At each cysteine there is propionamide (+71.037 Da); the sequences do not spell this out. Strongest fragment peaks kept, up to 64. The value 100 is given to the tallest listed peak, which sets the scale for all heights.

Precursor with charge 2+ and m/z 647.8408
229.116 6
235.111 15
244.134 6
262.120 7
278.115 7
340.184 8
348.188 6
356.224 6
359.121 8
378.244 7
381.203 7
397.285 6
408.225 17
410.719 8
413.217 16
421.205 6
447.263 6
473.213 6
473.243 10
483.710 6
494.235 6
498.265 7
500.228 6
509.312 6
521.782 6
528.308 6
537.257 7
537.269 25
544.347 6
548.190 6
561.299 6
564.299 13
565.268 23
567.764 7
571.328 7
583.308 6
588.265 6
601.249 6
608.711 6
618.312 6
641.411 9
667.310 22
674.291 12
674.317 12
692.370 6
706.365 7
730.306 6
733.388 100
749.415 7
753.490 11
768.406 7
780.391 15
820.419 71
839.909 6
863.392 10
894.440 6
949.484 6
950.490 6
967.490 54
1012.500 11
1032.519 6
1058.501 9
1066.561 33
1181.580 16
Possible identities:
1) IDVFSPVEFNK 0.99
Modified residues: none
Mass error: +5.1 ppm
Intensity explained: 46%
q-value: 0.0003
Protein match: Vacuolar protein sorting-associated protein 51 homolog (VPS51, Q9UID3)
Protein positions: 686-696
Organism: Homo sapiens
Residues the ladder does not order: P6-V7, F9-K11
Assignments:
y3	408.225
y4	537.269
y6	733.388
y7	820.419
y7 2+	410.719
y8	967.490
y9	1066.561
y10	1181.580
b2	229.116
y8-H2O	949.484
FN internal	262.120
PVEF internal	473.243
y8-H2O 13C	950.490

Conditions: The sample comes from Homo sapiens. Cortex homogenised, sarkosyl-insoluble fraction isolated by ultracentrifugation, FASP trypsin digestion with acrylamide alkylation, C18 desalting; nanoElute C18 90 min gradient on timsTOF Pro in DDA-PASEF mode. Sample conditions: material: cerebral cortex; clinical group: chronic traumatic encephalopathy; extract: sarkosyl-insoluble fraction. Cleaved with trypsin. Instrument of acquisition: timsTOF Pro.